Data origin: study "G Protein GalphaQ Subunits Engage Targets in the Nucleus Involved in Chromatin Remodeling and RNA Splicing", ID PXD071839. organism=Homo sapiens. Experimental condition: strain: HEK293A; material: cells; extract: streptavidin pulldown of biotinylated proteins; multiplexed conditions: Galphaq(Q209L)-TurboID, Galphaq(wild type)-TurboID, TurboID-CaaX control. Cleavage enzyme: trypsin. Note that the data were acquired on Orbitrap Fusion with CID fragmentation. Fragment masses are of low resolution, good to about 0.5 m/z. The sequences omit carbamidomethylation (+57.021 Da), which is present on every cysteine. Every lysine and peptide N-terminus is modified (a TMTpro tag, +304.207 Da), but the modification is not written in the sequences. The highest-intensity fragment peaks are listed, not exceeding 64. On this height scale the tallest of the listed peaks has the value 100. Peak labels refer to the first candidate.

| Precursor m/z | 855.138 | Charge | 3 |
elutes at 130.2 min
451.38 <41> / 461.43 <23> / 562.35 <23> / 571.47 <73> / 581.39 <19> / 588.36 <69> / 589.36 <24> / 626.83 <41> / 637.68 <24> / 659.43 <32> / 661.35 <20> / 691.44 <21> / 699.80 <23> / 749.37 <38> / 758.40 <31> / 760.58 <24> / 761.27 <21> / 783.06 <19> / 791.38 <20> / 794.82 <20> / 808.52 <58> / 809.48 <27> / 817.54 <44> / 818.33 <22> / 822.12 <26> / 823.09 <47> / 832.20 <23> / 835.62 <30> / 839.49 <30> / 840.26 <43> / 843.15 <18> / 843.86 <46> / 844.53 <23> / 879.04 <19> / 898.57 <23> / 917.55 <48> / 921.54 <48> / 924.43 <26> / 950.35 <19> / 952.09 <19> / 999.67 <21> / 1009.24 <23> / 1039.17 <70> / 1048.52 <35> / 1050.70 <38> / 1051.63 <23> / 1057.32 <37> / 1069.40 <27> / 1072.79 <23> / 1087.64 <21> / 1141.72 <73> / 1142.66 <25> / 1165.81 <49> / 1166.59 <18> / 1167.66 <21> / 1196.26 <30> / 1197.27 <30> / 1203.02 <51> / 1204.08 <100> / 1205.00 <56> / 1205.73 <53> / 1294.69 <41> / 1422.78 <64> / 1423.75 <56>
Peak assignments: 451.38 [y1], 588.36 [y2], 659.43 [y3], 817.54 [y5], 1141.72 [y8], 571.47 [y8^2], 822.12 [y12^2], 1048.52 [y16^2], 581.39 [b2], 808.52 [b4], 921.54 [b5], 1050.70 [b6], 1165.81 [b7], 1294.69 [b8], 1422.78 [b9], 760.58 [b10^2], 917.55 [b13^2], 1057.32 [b16^2], 562.35 [y8-18^2], 699.80 [y10^2 or y16^3], 589.36 [y2 13C], 809.48 [b4 13C], 1051.63 [b6 13C], 1142.66 [y8 13C], 1423.75 [b9 13C]
Candidate peptides: {"YLNILEDEQPLNSAAHK": "99%"}
Modifications: only the fixed ones
Calculated mass: 2562.3939 Da
Share of listed intensity explained: 46%
Backbone bonds with an ion: 14 of 16
Source protein: Pericentriolar material 1 protein (PCM1, Q15154)
Position in protein: 1873-1889
Species: Homo sapiens
Order taken from the database: N3-I4, L11-N12